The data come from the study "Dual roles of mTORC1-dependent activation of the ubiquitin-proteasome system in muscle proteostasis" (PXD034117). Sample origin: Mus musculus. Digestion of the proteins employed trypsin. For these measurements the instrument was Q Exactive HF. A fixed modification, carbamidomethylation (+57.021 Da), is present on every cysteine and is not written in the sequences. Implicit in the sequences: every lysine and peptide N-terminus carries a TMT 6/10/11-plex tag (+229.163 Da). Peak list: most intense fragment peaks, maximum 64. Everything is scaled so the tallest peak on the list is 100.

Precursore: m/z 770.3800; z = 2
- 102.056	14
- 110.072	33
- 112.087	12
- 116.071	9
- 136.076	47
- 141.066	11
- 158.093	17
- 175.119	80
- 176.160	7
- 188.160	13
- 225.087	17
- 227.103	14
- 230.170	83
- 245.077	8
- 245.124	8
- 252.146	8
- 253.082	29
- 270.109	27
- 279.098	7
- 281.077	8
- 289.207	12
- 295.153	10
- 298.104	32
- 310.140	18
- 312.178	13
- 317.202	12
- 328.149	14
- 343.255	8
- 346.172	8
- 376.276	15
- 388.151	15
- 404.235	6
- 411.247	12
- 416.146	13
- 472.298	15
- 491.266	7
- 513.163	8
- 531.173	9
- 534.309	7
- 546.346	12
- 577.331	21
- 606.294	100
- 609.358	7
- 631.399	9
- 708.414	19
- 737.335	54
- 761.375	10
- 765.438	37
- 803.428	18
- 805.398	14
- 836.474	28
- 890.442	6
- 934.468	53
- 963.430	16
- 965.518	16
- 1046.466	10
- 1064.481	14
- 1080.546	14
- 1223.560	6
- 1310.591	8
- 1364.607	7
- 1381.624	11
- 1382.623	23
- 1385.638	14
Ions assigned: 175.119 = y1; 577.331 = y5; 803.428 = y7; 934.468 = y8; 1223.560 = y11; 317.202 = b1; 404.235 = b2; 491.266 = b3; 606.294 = b4; 737.335 = b5; 963.430 = b7; 1064.481 = b8; 158.093 = y1-NH3; 245.124 = y2-NH3; 346.172 = y3-NH3; 1046.466 = b8-H2O; 289.207 = a1; 761.375 = precursor-H2O++; 310.140 = int PET-H2O; 328.149 = int PET; 102.056 = imm. E; 112.087 = imm. R-NH3; 230.170 = cleaved tag
Peptide matches: {"SSSDMPETITSR": "very high, 99%"}
Formula: C59[13C]4H107N16[15N]O25S; Matched intensity: 49%; Bonds covered: 8 of 11; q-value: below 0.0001; Measured neutral mass: 1538.745 Da; Order not fixed by the main ion series: P6-E7, I9-S11